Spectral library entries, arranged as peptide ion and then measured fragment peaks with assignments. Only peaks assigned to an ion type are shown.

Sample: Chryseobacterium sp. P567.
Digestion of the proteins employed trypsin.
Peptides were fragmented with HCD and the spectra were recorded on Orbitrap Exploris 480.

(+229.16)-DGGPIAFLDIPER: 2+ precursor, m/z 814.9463
120.0806 15 = F immonium
175.1188 37 = y1
227.1025 11 = int(PE)
230.1700 29 = cleaved tag
345.1969 20 = b1
384.1875 21 = y3-NH3
401.2142 20 = y3
459.2399 14 = b3
514.2979 100 = y4
641.3817 14 = a5
669.3765 20 = b5
740.4142 31 = b6
887.4815 11 = b7
888.4843 11 = b7 isotope
1115.5924 38 = b9
1228.6744 10 = b10
1284.6957 7 = y12
Match confidence: 0.99

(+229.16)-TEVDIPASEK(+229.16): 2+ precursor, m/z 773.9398
230.1699 35 = cleaved tag
303.2225 4 = a1
331.2176 10 = b1
376.2755 20 = y1
432.2657 5 = a2
460.2600 24 = b2
505.3182 5 = y2
531.3336 4 = a3
559.3282 11 = b3
592.3491 12 = y3
656.3466 2 = b4-H2O
663.3868 5 = y4
674.3549 100 = b4
742.4308 2 = y5-H2O
759.4431 7 = a5
760.4389 81 = y5
764.9337 15 = precursor-H2O²⁺
787.4379 40 = b5
873.5222 32 = y6
884.4915 2 = b6
955.5272 5 = b7
988.5491 14 = y7
1042.5586 3 = b8
1087.6184 9 = y8
1171.6028 5 = b9
1216.6581 7 = y9
Match confidence: 0.99

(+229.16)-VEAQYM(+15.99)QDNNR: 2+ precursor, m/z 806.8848
175.1193 30 = y1
230.1700 78 = cleaved tag
301.2440 34 = a1
329.2383 29 = b1
403.2047 77 = y3
458.2812 45 = b2
529.3193 23 = b3
629.2635 14 = y5-NH3
629.3820 15 = a4
657.3761 51 = b4
774.8827 100 = precursor-CH4SO²⁺
792.4427 35 = a5
820.4395 19 = b5
1020.4493 13 = y8-CH4SO
1146.5574 13 = b8-CH4SO
1220.5266 16 = y10-CH4SO
Match confidence: 0.99